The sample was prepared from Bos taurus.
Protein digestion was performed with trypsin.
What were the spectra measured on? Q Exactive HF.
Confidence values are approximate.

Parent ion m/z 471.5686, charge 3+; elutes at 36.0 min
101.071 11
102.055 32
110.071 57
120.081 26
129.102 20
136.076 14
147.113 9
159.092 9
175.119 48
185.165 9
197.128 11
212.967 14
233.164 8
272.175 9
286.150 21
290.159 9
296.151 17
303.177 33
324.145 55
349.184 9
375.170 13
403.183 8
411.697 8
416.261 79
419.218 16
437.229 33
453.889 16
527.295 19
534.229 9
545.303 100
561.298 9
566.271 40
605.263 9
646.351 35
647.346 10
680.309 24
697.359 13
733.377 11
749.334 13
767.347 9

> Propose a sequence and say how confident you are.
  HWLENSTEIQR, 99%

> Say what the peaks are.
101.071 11 immonium Q
102.055 32 immonium E
110.071 57 immonium H
120.081 26 n/a
129.102 20 n/a
136.076 14 n/a
147.113 9 n/a
159.092 9 immonium W
175.119 48 y1
185.165 9 n/a
197.128 11 n/a
212.967 14 n/a
233.164 8 n/a
272.175 9 n/a
286.150 21 y2-NH3
290.159 9 n/a
296.151 17 a2
303.177 33 y2
324.145 55 b2
349.184 9 n/a
375.170 13 b6-H2O²⁺
403.183 8 n/a
411.697 8 n/a
416.261 79 y3
419.218 16 b3-H2O
437.229 33 b3
453.889 16 n/a
527.295 19 y4-H2O
534.229 9 n/a
545.303 100 y4
561.298 9 n/a
566.271 40 b4
605.263 9 n/a
646.351 35 y5
647.346 10 n/a
680.309 24 b5
697.359 13 n/a
733.377 11 y6
749.334 13 b6-H2O
767.347 9 b6

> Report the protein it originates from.
Aspartoacylase (ASPA, P46446), residues 33 to 43.

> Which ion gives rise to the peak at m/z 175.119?
m/z 175.119 is identified as y1, representing the last residue (R), charge 1+.